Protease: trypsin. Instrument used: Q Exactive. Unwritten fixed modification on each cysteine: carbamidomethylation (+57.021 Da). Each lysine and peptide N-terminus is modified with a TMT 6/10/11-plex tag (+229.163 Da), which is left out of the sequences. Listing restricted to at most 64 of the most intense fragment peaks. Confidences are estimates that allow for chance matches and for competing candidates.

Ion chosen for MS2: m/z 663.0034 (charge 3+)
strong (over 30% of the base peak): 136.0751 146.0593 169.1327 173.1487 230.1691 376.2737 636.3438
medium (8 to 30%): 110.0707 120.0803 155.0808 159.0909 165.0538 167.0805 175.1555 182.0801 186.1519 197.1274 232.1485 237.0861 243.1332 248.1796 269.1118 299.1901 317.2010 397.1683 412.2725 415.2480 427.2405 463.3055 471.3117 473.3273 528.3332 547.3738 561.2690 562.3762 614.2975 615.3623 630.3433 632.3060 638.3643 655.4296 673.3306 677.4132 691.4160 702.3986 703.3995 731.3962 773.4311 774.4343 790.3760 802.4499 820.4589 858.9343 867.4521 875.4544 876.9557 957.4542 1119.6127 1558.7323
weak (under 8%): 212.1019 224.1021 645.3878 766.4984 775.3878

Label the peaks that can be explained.
Imm-W at 159.0909, tag ion at 230.1691, y1 at 376.2737, b1 at 397.1683, y2 at 463.3055, y3 at 562.3762, b4-H3PO4 at 614.2975, precursor-H3PO4+++ at 630.3433, y8++ at 638.3643, y4 at 691.4160, y10++ at 731.3962, y5-H2O at 802.4499, y5 at 820.4589, y7 at 1119.6127

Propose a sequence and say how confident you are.
1. S(ph)EADRWLEEVSK, probability 0.99

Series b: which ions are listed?
b1.

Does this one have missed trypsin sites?
1, C-terminal to R5.

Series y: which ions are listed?
y1, y2, y3, y4, y5, y7, y8 and y10.